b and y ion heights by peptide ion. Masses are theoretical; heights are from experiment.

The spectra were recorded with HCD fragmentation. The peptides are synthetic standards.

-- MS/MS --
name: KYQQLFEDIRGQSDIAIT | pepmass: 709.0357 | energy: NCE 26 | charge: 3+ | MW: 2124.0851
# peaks
120.066; 0.10 = y1
233.150; 0.10 = y2
661.367; 0.03 = b5
753.889; 0.02 = b12^2+
854.918; 0.41 = b14^2+
911.460; 0.34 = b15^2+
946.979; 1.00 = b16^2+
1003.521; 0.11 = b17^2+
1052.505; 0.02 = b8

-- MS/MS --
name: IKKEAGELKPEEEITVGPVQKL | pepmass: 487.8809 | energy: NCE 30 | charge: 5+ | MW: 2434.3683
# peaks
132.102; 0.13 = y1
242.186; 0.10 = b2
260.197; 0.30 = y2
292.692; 0.82 = y5^2+
321.203; 0.39 = y6^2+
370.737; 0.02 = y7^2+
378.716; 0.02 = b7^2+
388.255; 0.22 = y3
421.261; 0.01 = y8^2+
435.258; 0.05 = b8^2+
451.586; 0.04 = b12^3+
487.324; 0.49 = y4
494.600; 0.33 = b13^3+
499.324; 0.07 = b4
522.963; 0.09 = y14^3+
532.294; 0.11 = b14^3+
565.977; 0.31 = b15^3+
570.361; 0.04 = b5
584.377; 0.36 = y5
612.353; 0.03 = b11^2+
618.007; 0.01 = b17^3+
627.382; 0.01 = b6
641.398; 0.39 = y6
646.358; 0.01 = y18^3+
676.875; 0.13 = b12^2+
740.466; 0.04 = y7
741.396; 1.00 = b13^2+
756.425; 0.07 = b7
783.940; 0.11 = y14^2+
797.938; 0.43 = b14^2+
848.462; 0.20 = b15^2+
869.509; 0.07 = b8
997.604; 0.05 = b9

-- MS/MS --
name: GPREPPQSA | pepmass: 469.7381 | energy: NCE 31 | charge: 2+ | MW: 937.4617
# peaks
177.087; 0.76 = y2
269.143; 0.76 = b5^2+
311.183; 0.09 = b3
317.669; 0.85 = b6^2+
381.698; 0.21 = b7^2+
402.198; 0.07 = y4
425.214; 0.16 = b8^2+
440.225; 0.37 = b4
441.227; 0.06 = y8^2+
499.251; 0.09 = y5
537.278; 0.78 = b5
634.331; 0.05 = b6
762.389; 1.00 = b7
784.395; 0.03 = y7

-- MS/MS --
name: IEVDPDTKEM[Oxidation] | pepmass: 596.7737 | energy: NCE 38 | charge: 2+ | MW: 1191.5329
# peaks
166.053; 0.07 = y1
243.134; 1.00 = b2
295.096; 0.05 = y2
342.202; 0.02 = b3
368.663; 0.25 = y6^2+
423.191; 0.17 = y3
426.176; 0.02 = y7^2+
457.229; 0.02 = b4
524.238; 0.21 = y4
639.265; 0.07 = y5
736.318; 0.31 = y6
851.345; 0.04 = y7
950.414; 0.02 = y8